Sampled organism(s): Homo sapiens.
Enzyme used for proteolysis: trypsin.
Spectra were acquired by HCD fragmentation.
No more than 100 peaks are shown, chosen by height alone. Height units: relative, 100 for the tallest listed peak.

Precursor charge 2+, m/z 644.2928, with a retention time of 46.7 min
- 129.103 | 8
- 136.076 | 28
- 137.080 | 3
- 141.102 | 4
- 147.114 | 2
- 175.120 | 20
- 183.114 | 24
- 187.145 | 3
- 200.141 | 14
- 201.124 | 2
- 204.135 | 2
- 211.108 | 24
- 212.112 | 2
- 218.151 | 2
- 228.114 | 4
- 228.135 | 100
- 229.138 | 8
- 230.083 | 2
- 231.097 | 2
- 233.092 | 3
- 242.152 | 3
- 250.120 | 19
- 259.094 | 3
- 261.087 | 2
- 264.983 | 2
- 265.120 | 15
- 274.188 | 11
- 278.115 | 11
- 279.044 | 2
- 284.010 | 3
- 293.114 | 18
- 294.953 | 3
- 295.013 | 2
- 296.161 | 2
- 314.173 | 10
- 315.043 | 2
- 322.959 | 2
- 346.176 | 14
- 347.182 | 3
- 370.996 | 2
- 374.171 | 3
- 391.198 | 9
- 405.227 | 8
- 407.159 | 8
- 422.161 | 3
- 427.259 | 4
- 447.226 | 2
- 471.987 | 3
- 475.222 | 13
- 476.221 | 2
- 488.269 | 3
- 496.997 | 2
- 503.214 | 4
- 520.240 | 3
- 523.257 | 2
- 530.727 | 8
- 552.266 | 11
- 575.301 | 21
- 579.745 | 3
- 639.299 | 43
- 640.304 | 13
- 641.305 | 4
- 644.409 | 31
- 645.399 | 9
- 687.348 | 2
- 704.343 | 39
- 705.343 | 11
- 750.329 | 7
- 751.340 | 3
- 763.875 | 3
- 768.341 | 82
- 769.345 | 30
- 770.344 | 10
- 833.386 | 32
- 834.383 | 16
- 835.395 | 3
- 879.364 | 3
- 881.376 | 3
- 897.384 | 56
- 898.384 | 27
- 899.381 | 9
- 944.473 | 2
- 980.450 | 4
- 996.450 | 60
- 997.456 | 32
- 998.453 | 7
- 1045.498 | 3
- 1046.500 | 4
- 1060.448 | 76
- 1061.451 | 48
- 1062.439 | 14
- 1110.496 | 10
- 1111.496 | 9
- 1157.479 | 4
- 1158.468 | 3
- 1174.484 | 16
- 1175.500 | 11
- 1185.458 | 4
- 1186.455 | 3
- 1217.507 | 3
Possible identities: {"INYEESM(ox)MVR": "fairly confident"}
Elemental formula: C53H86N14O19S2
Calculated monoisotopic mass: 1286.5635 Da
Error: +5.8 ppm
Matched intensity: 80%
Source protein: Neuroguidin (NGDN, Q8NEJ9)
Location: 239-248
Organism: Homo sapiens
Order taken from the database: none
Peak identities: 228.14 [b2] | 768.34 [y6] | 1060.45 [y8] | 996.45 [y8-CH4SO] | 897.38 [y7] | 1061.45 [y8 M+1] | 639.30 [y5] | 704.34 [y6-CH4SO] | 997.46 [y8-CH4SO M+1] | 833.39 [y7-CH4SO] | 769.35 [y6 M+1] | 136.08 [Imm-Y] | 898.38 [y7 M+1] | 211.11 [b2-NH3] | 575.30 [y5-CH4SO] | 175.12 [y1] | 250.12 [NY-CO internal] | 293.11 [YE internal] | 1174.48 [y9] | 834.38 [y7-CH4SO M+1] | 265.12 [YE-CO internal] | 200.14 [a2] | 640.30 [y5 M+1] | 552.27 [y4] | 274.19 [y2] | 705.34 [y6-CH4SO M+1] | 278.12 [NY internal] | 770.34 [y6 M+2] | 1110.50 [y9-CH4SO] | 1111.50 [y9-CH4SO M+1] | 391.20 [b3] | 899.38 [y7 M+2] | 405.23 [y3] | 229.14 [b2 M+1] | 530.73 [y8++] | 407.16 [NYE internal] | 998.45 [y8-CH4SO M+2] | 750.33 [y6-H2O] | 503.21 [b4-NH3] | 641.31 [y5 M+2] | 751.34 [y6-H2O M+1] | 374.17 [b3-NH3] | 520.24 [b4] | 422.16 [YEE internal] | 259.09 [EE internal] | 137.08 [Imm-Y M+1] | 488.27 [y4-CH4SO] | 212.11 [b2-NH3 M+1] | 231.10 [EE-CO internal]